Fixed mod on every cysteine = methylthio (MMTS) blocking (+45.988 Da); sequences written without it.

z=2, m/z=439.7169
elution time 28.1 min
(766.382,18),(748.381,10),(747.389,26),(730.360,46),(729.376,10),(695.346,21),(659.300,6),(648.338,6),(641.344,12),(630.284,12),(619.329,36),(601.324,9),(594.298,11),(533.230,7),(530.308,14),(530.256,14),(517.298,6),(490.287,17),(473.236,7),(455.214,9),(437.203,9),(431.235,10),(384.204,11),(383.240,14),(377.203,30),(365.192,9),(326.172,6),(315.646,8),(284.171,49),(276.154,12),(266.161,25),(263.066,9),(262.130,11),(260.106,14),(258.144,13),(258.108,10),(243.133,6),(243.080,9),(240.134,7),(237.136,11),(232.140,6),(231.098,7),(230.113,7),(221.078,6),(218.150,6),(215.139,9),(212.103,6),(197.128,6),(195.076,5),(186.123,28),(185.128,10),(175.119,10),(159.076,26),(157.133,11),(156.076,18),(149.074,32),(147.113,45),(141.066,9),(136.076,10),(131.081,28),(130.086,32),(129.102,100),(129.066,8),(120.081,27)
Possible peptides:
* MQELTEK (99%)
Modifications: none
Formula: C36H63N9O14S
Calculated mass: 877.4215 Da
Mass error: -2.6 ppm
Share of listed intensity explained: 41%
Bonds covered: 6 of 6
Species: Marchantia polymorpha
Observed mass: 877.419 Da
Residues the ladder does not order: none
Peak labels:
  147.113 y1 +K
  276.154 y2 +E
  377.203 y3 +T
  490.287 y4 +L
  619.329 y5 +E
  747.389 y6 +Q
  260.106 b2 +MQ
  129.102 y1-H2O
  130.086 y1-NH3
  258.144 y2-H2O
  237.136 y4-NH3++
  601.324 y5-H2O
  729.376 y6-H2O
  730.360 y6-NH3
  365.192 y6-H2O++
  243.080 b2-NH3
Likely co-fragmented peptide: GTGKDAEQFVHK, 3+, precursor 439.56. Ions: b2 159.076, y2 284.171, y3 383.240, b6 530.256, y4 530.308, b7 659.300

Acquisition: The material is from Marchantia polymorpha. Digestion of the proteins employed trypsin. These are HCD spectra acquired on Orbitrap Exploris 480.